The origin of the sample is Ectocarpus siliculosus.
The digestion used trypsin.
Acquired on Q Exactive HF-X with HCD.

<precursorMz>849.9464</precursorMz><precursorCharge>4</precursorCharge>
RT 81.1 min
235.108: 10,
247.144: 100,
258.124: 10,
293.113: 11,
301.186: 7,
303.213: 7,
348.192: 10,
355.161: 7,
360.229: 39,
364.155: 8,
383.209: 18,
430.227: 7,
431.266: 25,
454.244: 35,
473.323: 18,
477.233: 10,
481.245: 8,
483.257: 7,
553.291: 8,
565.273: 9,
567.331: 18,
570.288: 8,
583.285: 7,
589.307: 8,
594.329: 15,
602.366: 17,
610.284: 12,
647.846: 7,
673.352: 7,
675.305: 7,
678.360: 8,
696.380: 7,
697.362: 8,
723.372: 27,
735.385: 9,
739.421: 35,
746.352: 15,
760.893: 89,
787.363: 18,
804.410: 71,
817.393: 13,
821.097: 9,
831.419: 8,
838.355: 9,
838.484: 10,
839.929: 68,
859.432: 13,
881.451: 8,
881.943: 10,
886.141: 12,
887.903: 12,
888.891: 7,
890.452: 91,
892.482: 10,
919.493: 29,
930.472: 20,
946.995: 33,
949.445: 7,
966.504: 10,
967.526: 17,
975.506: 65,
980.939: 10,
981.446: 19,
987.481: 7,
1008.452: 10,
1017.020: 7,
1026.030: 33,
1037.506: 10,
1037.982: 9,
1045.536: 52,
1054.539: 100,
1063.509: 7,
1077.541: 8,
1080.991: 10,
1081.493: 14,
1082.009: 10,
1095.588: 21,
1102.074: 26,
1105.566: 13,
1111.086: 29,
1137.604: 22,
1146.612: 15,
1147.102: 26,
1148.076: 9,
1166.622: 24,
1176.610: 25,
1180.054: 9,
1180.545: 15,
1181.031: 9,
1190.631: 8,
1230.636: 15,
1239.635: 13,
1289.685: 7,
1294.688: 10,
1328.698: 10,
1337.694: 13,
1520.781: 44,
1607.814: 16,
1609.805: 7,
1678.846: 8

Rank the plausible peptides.
FVIAYEPVWAIGTGLTASPEQAQEVHEGLRK
Reliability: confident

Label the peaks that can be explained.
- 303.213: y2
- 473.323: y4
- 602.366: y5
- 739.421: y6
- 838.484: y7
- 967.526: y8
- 1095.588: y9
- 1166.622: y10
- 1294.688: y11
- 647.846: y11^2
- 1520.781: y13
- 760.893: y13^2
- 1607.814: y14
- 804.410: y14^2
- 1678.846: y15
- 839.929: y15^2
- 890.452: y16^2
- 946.995: y17^2
- 975.506: y18^2
- 1026.030: y19^2
- 1054.539: y20^2
- 1111.086: y21^2
- 1239.635: y23^2
- 1337.694: y25^2
- 247.144: b2
- 360.229: b3
- 431.266: b4
- 594.329: b5
- 723.372: b6
- 919.493: b8
- 1105.566: b9
- 1176.610: b10
- 1289.685: b11
- 831.419: y15-17^2
- 881.451: y16-18^2
- 881.943: y16-17^2
- 966.504: y18-18^2
- 1017.020: y19-18^2
- 1045.536: y20-18^2
- 1102.074: y21-18^2
- 1137.604: y22-18^2
- 1230.636: y23-18^2
- 1328.698: b12-18
- 235.108: internal AY
- 258.124: internal WA
- 293.113: internal YE
- 348.192: internal IAY
- 355.161: internal PEQ
- 383.209: internal PVW
- 454.244: internal PVWA
- 477.233: internal IAYE
- 567.331: internal PVWAI

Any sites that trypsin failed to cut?
The chain stayed uncut after R30, which makes 1.